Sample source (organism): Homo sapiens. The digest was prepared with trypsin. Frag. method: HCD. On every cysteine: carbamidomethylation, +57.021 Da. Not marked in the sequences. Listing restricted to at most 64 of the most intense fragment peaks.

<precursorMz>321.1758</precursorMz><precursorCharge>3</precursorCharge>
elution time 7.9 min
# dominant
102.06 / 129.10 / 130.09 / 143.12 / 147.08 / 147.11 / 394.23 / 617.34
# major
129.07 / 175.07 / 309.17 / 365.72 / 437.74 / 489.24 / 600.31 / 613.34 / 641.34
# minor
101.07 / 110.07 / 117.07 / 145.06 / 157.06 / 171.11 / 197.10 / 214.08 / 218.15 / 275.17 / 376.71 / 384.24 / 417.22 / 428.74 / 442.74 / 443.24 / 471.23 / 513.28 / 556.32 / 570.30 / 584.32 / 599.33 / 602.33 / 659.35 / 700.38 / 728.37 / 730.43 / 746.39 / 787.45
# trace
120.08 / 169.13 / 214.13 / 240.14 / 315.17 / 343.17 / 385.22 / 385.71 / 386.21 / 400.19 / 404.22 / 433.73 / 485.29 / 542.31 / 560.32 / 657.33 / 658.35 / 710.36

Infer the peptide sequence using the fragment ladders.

From precursor m/z 321.1758 and charge 3+, the neutral mass comes to 960.506 Da.

y ions read from the C-terminal end; the starting point is water plus a proton (19.018):
y1 147.11: +128.09 = K
y2 218.15: +71.04 = A
y3 275.17: +57.02 = G
y4 404.22: +129.05 = E
y5 560.32: +156.10 = R
y6 617.34: +57.02 = G
y7 730.43: +113.09 = L/I
y8 787.45: +57.02 = G
Gap between the last y ion and the whole peptide (MH+): 174.06 = perhaps S + S

These steps get as far as {174.06}GLGREGAK, leaving the gaps open. Mass does not tell L from I, so L stands for either.

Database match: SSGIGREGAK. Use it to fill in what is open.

174.06 Da is SS, whose residues add up to 174.064.
Its calculated mass is 960.499 Da, and the precursor gives 960.506.

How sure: near certain
Ion assignments:
  147.11 y1
  218.15 y2
  275.17 y3
  404.22 y4
  560.32 y5
  617.34 y6
  309.17 y6 2+
  730.43 y7
  365.72 y7 2+
  787.45 y8
  394.23 y8 2+
  437.74 y9 2+
  175.07 b2
  129.10 y1-H2O
  130.09 y1-NH3
  386.21 y4-H2O
  542.31 y5-H2O
  599.33 y6-H2O
  600.31 y6-NH3
  385.22 y8-H2O 2+
  385.71 y8-NH3 2+
  428.74 y9-H2O 2+
  157.06 b2-H2O
  214.08 b3-H2O
  147.08 a2
  315.17 precursor-H2O 3+
  101.07 int(GA-CO)
  117.07 int(SG-CO)
  129.07 int(GA)
  143.12 int(GI-CO)
  145.06 int(SG)
  171.11 int(GI)
  214.13 int(GR)
  343.17 int(GRE)
  384.24 int(GIGR)
  400.19 int(GREG)
  102.06 imm. E